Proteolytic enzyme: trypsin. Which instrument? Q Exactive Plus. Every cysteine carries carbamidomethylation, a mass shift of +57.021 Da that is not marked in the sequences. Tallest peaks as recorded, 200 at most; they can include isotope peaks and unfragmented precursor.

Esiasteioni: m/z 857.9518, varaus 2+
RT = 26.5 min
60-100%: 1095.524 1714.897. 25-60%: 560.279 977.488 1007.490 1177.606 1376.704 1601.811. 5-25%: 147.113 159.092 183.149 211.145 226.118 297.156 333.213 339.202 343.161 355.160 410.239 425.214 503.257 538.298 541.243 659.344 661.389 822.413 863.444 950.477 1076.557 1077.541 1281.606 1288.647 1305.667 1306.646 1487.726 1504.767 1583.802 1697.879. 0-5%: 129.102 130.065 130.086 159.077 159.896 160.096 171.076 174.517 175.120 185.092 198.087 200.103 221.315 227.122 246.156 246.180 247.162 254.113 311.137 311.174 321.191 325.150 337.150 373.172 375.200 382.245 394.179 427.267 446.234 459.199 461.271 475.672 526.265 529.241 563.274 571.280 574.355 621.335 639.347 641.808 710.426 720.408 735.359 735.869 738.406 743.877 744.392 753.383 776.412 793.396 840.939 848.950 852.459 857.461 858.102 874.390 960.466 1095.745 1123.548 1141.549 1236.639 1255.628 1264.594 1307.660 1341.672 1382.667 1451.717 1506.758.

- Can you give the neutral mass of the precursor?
  The calculation (m/z − 1.00728) × 2 returns 1713.889 Da.

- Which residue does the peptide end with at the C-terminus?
  The residue is lysine (K).

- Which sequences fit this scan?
  LPQAQTVNSDSLQSVK, 99%

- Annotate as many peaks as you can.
  129.102 -> y1-H2O; 130.086 -> y1-NH3; 147.113 -> y1; 183.149 -> a2; 211.145 -> b2; 246.180 -> y2; 297.156 -> PQA internal; 321.191 -> b3-H2O; 333.213 -> y3; 339.202 -> b3; 382.245 -> a4; 410.239 -> b4; 425.214 -> PQAQ internal; 461.271 -> y4; 526.265 -> PQAQT internal; 538.298 -> b5; 574.355 -> y5; 621.335 -> b6-H2O; 639.347 -> b6; 661.389 -> y6; 720.408 -> b7-H2O; 738.406 -> b7; 743.877 -> y14-H2O++; 776.412 -> y7; 848.950 -> precursor-H2O++; 852.459 -> b8; 863.444 -> y8; 960.466 -> y9-NH3; 977.488 -> y9; 1076.557 -> y10; 1123.548 -> b11-H2O; 1141.549 -> b11; 1177.606 -> y11; 1288.647 -> y12-NH3; 1305.667 -> y12; 1376.704 -> y13; 1451.717 -> b14-H2O; 1487.726 -> y14-NH3; 1504.767 -> y14; 1583.802 -> y15-H2O; 1601.811 -> y15; 1714.897 -> precursor

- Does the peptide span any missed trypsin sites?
  Zero missed sites.

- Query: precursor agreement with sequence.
  The expected m/z is 857.9521, making the error -0.4 ppm.

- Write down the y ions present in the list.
  y1, y2, y3, y4, y5, y6, y7, y8, y9, y10, y11, y12, y13, y14 and y15.

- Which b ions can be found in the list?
  b2, b3, b4, b5, b6, b7, b8 and b11.